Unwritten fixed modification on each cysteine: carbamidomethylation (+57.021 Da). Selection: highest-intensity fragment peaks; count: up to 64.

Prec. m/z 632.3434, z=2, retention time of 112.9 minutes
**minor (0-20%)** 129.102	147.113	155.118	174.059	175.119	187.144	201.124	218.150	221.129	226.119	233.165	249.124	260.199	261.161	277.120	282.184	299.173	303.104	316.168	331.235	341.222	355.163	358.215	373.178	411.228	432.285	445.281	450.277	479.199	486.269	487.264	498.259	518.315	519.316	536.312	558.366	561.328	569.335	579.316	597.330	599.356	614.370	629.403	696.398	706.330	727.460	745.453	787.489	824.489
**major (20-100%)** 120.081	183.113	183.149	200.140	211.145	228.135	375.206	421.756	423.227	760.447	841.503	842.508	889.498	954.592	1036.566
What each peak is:
147.113,y1
218.150,y2
331.235,y3
445.281,y4
558.366,y5
629.403,y6
760.447,y7
889.498,y8
1036.566,y9
228.135,b2
375.206,b3
706.330,b6
129.102,y1-H2O
201.124,y2-NH3
200.140,a2
299.173,internal AIN
341.222,internal INL
479.199,internal FEMA
120.081,F immonium
Matches:
  NLFEMAINLAK | high
PTMs: none; Monoisotopic mass: 1262.6693 Da; Precursor mass error: +2.3 ppm; Matched intensity: 38%; Cleavages seen: 9 of 10; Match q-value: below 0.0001; Protein: Vacuolar protein sorting-associated protein 11 homolog (VPS11, Q9H270); Location: 368-378; Precursor neutral mass: 1262.672 Da

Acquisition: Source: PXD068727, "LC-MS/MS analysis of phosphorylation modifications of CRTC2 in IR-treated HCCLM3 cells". The sample under study is from Homo sapiens. Digested with trypsin. Mass spectrometer: Orbitrap Eclipse. Fragmentation method: HCD.